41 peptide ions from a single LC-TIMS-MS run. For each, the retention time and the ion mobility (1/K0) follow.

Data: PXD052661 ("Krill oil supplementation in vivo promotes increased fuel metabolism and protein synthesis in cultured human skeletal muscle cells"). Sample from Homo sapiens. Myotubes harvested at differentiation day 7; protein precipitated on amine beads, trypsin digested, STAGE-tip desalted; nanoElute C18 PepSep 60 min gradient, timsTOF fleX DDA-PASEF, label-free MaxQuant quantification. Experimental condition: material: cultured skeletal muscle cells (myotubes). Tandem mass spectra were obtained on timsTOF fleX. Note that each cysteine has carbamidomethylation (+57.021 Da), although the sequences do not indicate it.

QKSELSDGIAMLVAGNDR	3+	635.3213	33.5	0.860
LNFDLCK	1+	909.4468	24.1	1.270
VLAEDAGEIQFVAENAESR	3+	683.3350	34.2	0.858
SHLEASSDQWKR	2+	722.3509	8.5	0.921
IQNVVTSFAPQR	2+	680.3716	25.2	0.893
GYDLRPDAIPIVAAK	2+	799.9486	32.0	0.970
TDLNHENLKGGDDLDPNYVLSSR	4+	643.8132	26.3	0.857
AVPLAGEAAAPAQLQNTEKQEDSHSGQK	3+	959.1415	19.9	1.050
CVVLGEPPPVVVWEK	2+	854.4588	41.2	1.001
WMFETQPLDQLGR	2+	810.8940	42.1	0.961
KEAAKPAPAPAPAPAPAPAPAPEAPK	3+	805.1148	15.4	0.952
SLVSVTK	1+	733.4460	12.5	1.120
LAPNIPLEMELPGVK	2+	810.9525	45.8	0.971
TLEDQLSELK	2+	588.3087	27.4	0.858
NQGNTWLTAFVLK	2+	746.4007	46.7	0.922
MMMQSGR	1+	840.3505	8.3	1.196
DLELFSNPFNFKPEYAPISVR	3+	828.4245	54.8	0.930
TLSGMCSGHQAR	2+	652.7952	7.6	0.872
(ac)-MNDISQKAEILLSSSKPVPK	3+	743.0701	40.9	0.920
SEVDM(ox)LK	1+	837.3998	9.9	1.195
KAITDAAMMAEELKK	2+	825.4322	21.9	1.023
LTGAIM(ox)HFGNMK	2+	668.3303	17.6	0.905
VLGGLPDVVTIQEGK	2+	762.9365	36.9	0.945
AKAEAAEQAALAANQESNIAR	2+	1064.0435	18.2	1.092
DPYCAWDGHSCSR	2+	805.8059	14.1	0.934
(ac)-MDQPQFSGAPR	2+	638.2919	25.4	0.857
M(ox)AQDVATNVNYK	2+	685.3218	12.6	0.868
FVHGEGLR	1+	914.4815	8.7	1.265
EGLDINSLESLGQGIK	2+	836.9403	44.1	0.998
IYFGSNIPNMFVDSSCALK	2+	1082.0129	49.0	1.112
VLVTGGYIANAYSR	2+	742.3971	27.1	0.942
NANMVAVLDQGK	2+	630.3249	26.2	0.868
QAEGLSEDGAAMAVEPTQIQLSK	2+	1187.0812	33.4	1.152
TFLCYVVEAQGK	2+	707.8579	32.1	0.904
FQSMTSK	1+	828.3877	8.0	1.201
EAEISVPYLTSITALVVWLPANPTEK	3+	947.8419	65.0	1.029
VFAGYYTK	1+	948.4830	15.9	1.274
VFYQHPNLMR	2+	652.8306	18.3	0.882
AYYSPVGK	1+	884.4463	12.5	1.244
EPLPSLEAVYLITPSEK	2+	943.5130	48.8	1.007
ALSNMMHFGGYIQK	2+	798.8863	28.3	0.996